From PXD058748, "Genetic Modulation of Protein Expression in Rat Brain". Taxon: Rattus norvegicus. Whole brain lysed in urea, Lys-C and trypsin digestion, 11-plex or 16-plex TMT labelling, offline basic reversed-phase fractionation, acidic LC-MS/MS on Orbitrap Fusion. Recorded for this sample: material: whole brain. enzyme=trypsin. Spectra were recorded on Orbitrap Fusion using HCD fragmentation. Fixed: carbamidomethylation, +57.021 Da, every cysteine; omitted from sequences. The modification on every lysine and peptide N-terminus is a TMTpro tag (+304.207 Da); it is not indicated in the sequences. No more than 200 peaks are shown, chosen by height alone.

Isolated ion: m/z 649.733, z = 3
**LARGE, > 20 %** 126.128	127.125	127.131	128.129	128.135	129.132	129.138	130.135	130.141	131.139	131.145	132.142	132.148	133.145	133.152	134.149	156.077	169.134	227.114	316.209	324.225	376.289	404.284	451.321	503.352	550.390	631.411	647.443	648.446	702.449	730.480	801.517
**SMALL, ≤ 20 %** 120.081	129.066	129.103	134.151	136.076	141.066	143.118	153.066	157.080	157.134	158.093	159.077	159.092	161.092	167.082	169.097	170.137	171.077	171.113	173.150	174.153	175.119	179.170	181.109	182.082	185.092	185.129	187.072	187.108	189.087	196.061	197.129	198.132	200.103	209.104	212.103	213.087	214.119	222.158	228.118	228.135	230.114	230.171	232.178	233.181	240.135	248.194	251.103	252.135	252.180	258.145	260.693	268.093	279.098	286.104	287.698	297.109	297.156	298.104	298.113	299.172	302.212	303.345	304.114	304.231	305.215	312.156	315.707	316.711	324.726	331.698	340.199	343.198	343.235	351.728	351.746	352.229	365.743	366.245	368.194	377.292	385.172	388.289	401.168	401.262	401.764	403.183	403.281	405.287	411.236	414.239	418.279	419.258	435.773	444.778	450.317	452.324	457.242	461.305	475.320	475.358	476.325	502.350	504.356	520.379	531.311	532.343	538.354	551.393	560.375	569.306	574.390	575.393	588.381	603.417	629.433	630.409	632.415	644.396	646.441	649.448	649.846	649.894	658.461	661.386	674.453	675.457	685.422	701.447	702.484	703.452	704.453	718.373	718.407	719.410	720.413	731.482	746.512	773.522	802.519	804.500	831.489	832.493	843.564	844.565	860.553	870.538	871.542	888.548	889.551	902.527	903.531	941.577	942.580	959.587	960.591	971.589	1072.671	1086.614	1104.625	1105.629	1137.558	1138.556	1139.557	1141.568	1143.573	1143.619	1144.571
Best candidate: VVQAVSTDPVPVK, almost certain
Formula: C76[13C]14H153N17[15N]4O25 | Calculated monoisotopic mass: 1946.1698 Da | Cleavages seen: 11 of 12 | Protein: Follistatin-like 5 (Fstl5, A0A096MK67) | Species: Rattus norvegicus | Measured neutral mass: 1946.177 Da | Order not fixed by the main ion series: T7-D8
What each peak is: 126.13 -> reporter ion | 127.13 -> reporter ion | 127.13 -> reporter ion | 128.13 -> reporter ion | 128.14 -> reporter ion | 129.13 -> reporter ion | 129.14 -> reporter ion | 130.14 -> reporter ion | 130.14 -> reporter ion | 131.14 -> reporter ion | 131.15 -> reporter ion | 132.14 -> reporter ion | 132.15 -> reporter ion | 133.15 -> reporter ion | 133.15 -> reporter ion | 134.15 -> reporter ion | 134.15 -> reporter ion | 143.12 -> int(AV-CO) | 161.09 -> int(ST-CO) | 169.10 -> int(VS-H2O) | 169.13 -> int(PV-CO) | 170.14 -> int(PV-CO)+i | 171.08 -> int(ST-H2O) | 171.11 -> int(AV) | 185.09 -> int(DP-CO) | 187.11 -> int(VS) | 189.09 -> int(ST) | 197.13 -> int(PV) | 198.13 -> int(PV)+i | 200.10 -> int(QA) | 213.09 -> int(DP) | 228.14 -> int(VQ) | 240.14 -> int(AVS-H2O) | 258.15 -> int(AVS) | 286.10 -> int(STD-H2O) | 299.17 -> int(VQA) | 304.11 -> int(STD) | 305.22 -> intact tag | 312.16 -> int(DPV) | 324.23 -> y3^2 | 324.73 -> y3^2+i | 376.29 -> a1 | 377.29 -> a1+i | 401.17 -> int(STDP) | 403.18 -> int(VSTD) | 404.28 -> b1 | 405.29 -> b1+i | 451.32 -> y1 | 452.32 -> y1+i | 475.36 -> a2 | 503.35 -> b2 | 504.36 -> b2+i | 550.39 -> y2 | 551.39 -> y2+i | 603.42 -> a3 | 629.43 -> y3-H2O | 631.41 -> b3 | 632.42 -> b3+i | 647.44 -> y3 | 648.45 -> y3+i | 649.45 -> y3+2i | 674.45 -> a4 | 675.46 -> a4+i | 685.42 -> b4-NH3 | 702.45 -> b4 | 703.45 -> b4+i | 704.45 -> b4+2i | 746.51 -> y4 | 773.52 -> a5 | 801.52 -> b5 | 802.52 -> b5+i | 843.56 -> y5 | 844.57 -> y5+i | 860.55 -> a6 | 870.54 -> b6-H2O | 871.54 -> b6-H2O+i | 888.55 -> b6 | 889.55 -> b6+i | 971.59 -> b7-H2O | 1086.61 -> b8-H2O | 1104.63 -> b8 | 1105.63 -> b8+i